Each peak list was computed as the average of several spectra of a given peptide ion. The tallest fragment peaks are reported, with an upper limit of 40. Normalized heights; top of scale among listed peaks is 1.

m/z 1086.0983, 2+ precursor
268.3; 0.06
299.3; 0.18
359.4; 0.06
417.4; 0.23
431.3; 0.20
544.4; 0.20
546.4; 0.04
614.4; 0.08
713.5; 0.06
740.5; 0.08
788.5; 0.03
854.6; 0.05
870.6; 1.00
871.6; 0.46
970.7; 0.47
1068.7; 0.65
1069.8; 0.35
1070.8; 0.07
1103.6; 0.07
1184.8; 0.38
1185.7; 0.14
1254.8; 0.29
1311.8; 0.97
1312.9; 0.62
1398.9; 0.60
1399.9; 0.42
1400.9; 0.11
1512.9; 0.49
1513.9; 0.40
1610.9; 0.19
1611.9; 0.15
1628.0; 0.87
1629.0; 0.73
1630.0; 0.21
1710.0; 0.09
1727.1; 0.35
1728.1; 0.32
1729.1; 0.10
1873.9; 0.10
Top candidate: ALLFVDNSGADVVLGMLPLAR 0.99
Modifications: none
Calculated monoisotopic mass: 2170.1820 Da
Bond coverage: 10 of 20
Stretches of unproven order: A1-L3, A10-D11, L14-P18, L19-R21
Peak annotations: 359.4 y3 | 417.4 a4 | 544.4 b5 | 740.5 y7-NH3 | 870.6 y8 | 871.6 y8 isotope | 970.7 b10-H2O | 1068.7 y10 | 1069.8 y10 isotope | 1103.6 b11 | 1184.8 b12-H2O | 1185.7 b12-H2O isotope | 1254.8 y12 | 1311.8 y13 | 1312.9 y13 isotope | 1398.9 y14 | 1399.9 y14 isotope | 1512.9 y15 | 1513.9 y15 isotope | 1610.9 y16-NH3 | 1611.9 y16-NH3 isotope | 1628.0 y16 | 1629.0 y16 isotope | 1710.0 y17-NH3 | 1727.1 y17 | 1728.1 y17 isotope | 1873.9 y18

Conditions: The sample was obtained from Zea mays. Fragmentation used: HCD. Expect fragment mass errors of up to 0.5 m/z.